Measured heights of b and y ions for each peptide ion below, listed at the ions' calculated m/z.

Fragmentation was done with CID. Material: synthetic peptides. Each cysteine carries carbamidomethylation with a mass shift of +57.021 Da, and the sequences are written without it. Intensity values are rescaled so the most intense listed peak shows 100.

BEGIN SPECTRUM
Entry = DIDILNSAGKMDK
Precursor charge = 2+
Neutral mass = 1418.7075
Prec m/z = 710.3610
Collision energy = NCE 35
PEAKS
850.409/100 (y(8)+)
963.493/73 (y(9)+)
344.145/43 (b(3)+)
457.229/41 (b(4)+)
596.306/41 (y(11)++)
570.313/27 (b(5)+)
652.848/22 (y(12)++)
579.795/16 (b(11)++)
684.356/13 (b(6)+)
1191.604/12 (y(11)+)
229.118/11 (b(2)+)
1076.577/11 (y(10)+)
393.180/10 (y(3)+)
482.250/10 (y(9)++)
1158.582/9 (b(11)+)
637.308/8 (b(12)++)
1027.542/7 (b(10)+)
538.792/6 (y(10)++)
649.334/6 (y(6)+)
1273.609/6 (b(12)+)
262.140/5 (y(2)+)
514.275/5 (b(10)++)
771.388/5 (b(7)+)
842.425/5 (b(8)+)
521.275/4 (y(4)+)
578.297/4 (y(5)+)
425.708/3 (y(8)++)
736.366/3 (y(7)+)
368.687/2 (y(7)++)
899.447/2 (b(9)+)
325.171/1 (y(6)++)
END SPECTRUM

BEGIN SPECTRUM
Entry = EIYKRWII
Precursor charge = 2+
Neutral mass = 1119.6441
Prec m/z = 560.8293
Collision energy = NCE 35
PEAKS
439.766/100 (y(6)++)
495.282/93 (b(7)++)
496.308/66 (y(7)++)
878.525/62 (y(6)+)
587.366/44 (y(4)+)
715.461/34 (y(5)+)
243.134/15 (b(2)+)
690.393/13 (b(5)+)
431.265/11 (y(3)+)
876.473/8 (b(6)+)
245.186/7 (y(2)+)
358.234/7 (y(5)++)
438.740/7 (b(6)++)
989.557/7 (b(7)+)
406.197/3 (b(3)+)
534.292/3 (b(4)+)
END SPECTRUM

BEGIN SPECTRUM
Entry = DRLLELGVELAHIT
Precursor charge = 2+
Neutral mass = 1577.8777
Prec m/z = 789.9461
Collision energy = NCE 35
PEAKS
673.875/100 (b(12)++)
730.417/78 (b(13)++)
1209.684/39 (b(11)+)
1025.563/10 (b(9)+)
732.433/8 (y(13)++)
1138.647/8 (b(10)+)
896.520/6 (b(8)+)
627.346/5 (b(5)+)
740.430/4 (b(6)+)
370.208/3 (y(3)+)
569.827/3 (b(10)++)
605.346/3 (b(11)++)
683.372/3 (y(6)+)
952.546/3 (y(9)+)
1346.743/3 (b(12)+)
513.285/2 (b(9)++)
554.330/2 (y(5)+)
839.462/2 (y(8)+)
441.246/1 (y(4)+)
498.303/1 (b(4)+)
797.452/1 (b(7)+)
END SPECTRUM

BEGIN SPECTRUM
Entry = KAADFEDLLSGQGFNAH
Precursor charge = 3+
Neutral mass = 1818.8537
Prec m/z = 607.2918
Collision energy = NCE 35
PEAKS
545.247/100 (y(5)+)
817.359/63 (y(8)+)
730.327/44 (y(7)+)
890.425/37 (b(8)+)
409.183/33 (y(8)++)
666.825/33 (b(13)++)
488.225/32 (y(4)+)
740.359/32 (b(14)++)
1003.509/30 (b(9)+)
638.314/28 (b(12)++)
502.258/26 (b(9)++)
673.305/18 (y(6)+)
341.157/15 (y(3)+)
777.341/15 (b(7)+)
465.725/13 (y(9)++)
797.381/9 (b(15)++)
365.667/8 (y(7)++)
445.716/8 (b(8)++)
1090.542/8 (b(10)+)
574.285/7 (b(11)++)
832.899/7 (b(16)++)
337.156/6 (y(6)++)
273.127/5 (y(5)++)
930.443/5 (y(9)+)
386.203/4 (b(4)+)
533.272/4 (b(5)+)
227.114/3 (y(2)+)
522.267/3 (y(10)++)
662.314/3 (b(6)+)
1147.563/3 (b(11)+)
644.302/1 (y(12)++)
717.836/1 (y(13)++)
846.387/1 (y(16)++)
END SPECTRUM

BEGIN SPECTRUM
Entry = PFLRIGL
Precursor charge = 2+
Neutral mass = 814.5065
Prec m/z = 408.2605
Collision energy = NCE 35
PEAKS
571.393/100 (y(5)+)
718.461/39 (y(6)+)
245.128/24 (b(2)+)
458.309/12 (y(4)+)
342.713/6 (b(6)++)
514.314/6 (b(4)+)
257.660/4 (b(4)++)
314.202/4 (b(5)++)
684.419/4 (b(6)+)
358.213/3 (b(3)+)
627.398/3 (b(5)+)
189.123/2 (y(2)+)
302.207/2 (y(3)+)
359.734/2 (y(6)++)
132.102/1 (y(1)+)
END SPECTRUM